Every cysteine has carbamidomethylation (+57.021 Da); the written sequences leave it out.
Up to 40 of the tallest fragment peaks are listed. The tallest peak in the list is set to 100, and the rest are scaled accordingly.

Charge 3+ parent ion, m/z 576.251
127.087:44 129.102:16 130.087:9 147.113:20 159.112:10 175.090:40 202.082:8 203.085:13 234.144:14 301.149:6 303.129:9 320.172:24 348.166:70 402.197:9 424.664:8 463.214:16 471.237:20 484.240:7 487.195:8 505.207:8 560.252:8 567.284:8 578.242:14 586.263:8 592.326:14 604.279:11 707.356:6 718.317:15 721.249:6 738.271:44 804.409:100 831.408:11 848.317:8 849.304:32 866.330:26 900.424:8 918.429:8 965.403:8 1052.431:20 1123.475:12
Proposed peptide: AMTSNVASVQCDNSDK (confident)
PTMs: only the fixed ones; Precursor neutral mass: 1725.731 Da
Matched peaks: {"129.10": "y1-H2O", "130.09": "y1-NH3", "147.11": "y1", "175.09": "y3^2+", "202.08": "internal SN", "203.09": "b2", "301.15": "internal SNV", "303.13": "internal TSN", "402.20": "internal TSNV", "424.66": "y7-H2O^2+", "463.21": "y4", "487.20": "b5-H2O", "505.21": "b5", "578.24": "y5", "586.26": "b6-H2O", "604.28": "b6", "721.25": "y6-NH3", "738.27": "y6", "848.32": "y7-H2O", "849.30": "y7-NH3", "866.33": "y7", "965.40": "y8", "1052.43": "y9", "1123.48": "y10"}

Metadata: Organism(s): Homo sapiens. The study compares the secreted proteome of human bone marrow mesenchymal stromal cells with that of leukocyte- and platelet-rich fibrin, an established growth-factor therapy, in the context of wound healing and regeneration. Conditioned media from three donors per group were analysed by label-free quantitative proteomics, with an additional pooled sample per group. Conditions of this sample: material: L-PRF conditioned medium; extract: conditioned medium, 3 kDa ultrafiltration. Protein cleavage by trypsin. For these measurements the instrument was LTQ Orbitrap Elite and fragmentation was done by HCD.